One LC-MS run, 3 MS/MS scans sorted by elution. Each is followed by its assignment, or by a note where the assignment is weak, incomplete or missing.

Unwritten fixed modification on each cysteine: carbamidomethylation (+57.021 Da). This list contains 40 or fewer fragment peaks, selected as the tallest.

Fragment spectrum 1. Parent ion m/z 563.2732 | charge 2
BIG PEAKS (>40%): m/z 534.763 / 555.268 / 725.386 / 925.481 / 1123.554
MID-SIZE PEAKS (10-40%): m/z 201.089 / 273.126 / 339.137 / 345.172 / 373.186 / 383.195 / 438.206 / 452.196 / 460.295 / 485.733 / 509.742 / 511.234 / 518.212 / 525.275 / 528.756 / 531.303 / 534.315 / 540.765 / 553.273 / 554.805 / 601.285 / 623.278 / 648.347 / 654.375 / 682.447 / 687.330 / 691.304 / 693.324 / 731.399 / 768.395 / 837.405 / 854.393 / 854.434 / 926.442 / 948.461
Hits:
#1 AEAESLYQSK (prob. 75%)
#2 something unlisted (prob. 25%)
Precursor neutral mass: 1124.532 Da
Annotation: 201.09 is b2, 345.17 is y3-NH3, 525.28 is y4, 601.29 is b6, 725.39 is y6, 837.41 is y7-NH3, 854.43 is y7, 925.48 is y8

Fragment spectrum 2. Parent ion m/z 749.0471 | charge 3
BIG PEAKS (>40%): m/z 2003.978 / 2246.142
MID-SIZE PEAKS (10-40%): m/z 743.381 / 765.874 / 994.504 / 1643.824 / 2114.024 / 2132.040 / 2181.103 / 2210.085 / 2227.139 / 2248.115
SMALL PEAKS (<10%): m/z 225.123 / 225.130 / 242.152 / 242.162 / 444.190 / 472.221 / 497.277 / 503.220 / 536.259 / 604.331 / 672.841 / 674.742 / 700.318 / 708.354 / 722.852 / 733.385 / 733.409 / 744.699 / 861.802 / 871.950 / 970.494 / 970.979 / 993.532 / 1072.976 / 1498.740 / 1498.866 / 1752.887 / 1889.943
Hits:
#1 IQNM[Oxidation]VIDASTYLFEATEKR (prob. 99%)
PTMs: oxidation on M4; Bonds covered: 11 of 18; Organism: Bos taurus; Precursor neutral mass: 2244.119 Da; Order taken from the database: S9-Y11, L12-F13, A15-R19
Annotation: 225.12 is b2-NH3, 242.15 is b2, 497.28 is y8²⁺, 503.22 is b4, 604.33 is y5, 672.84 is y11²⁺, 708.35 is y12²⁺, 733.39 is y6, 743.38 is p-NH3³⁺, 765.87 is y13²⁺, 871.95 is y15²⁺, 993.53 is y8, 1643.82 is y14, 1889.94 is y16, 2003.98 is y17, 2114.02 is y18-H2O, 2132.04 is y18

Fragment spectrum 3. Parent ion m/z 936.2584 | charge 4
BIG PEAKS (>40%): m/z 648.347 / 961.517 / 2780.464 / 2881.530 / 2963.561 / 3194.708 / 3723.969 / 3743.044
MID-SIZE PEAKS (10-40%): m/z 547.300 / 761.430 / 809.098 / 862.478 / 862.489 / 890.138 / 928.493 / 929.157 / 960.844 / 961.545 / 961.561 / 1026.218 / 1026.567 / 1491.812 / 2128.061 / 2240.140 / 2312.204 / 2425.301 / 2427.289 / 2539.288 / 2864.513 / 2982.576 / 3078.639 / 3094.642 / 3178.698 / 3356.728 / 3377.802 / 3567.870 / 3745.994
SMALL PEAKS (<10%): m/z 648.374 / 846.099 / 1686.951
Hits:
#1 DLGNTFRPQVHLLPPPSEELALNELVTLTCLVR (prob. 90%)
PTMs: only the fixed ones; Bonds covered: 10 of 32; Precursor neutral mass: 3741.004 Da; Order taken from the database: D1-L13, P14-E19, L20-A21, N23-L25, C30-V32
Annotation: 547.30 is y4, 648.35 is y5, 761.43 is y6, 809.10 is b22³⁺, 862.48 is y7, 928.49 is y16-NH3²⁺, 960.84 is b26³⁺, 961.55 is y8, 1491.81 is b13, 2128.06 is b19, 2312.20 is b21, 2963.56 is b27-H2O, 3094.64 is b28, 3567.87 is b32

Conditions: The sample material stems from Bos taurus. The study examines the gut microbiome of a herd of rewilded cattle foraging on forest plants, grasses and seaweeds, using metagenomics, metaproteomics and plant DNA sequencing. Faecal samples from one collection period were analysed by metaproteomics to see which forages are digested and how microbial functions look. The sample: material: feces; setting: rewilded free-ranging herd, forest and coastal foraging; extract: microbial cell protein, in-gel tryptic digest. Proteins were proteolysed with trypsin. Which instrument? timsTOF Pro.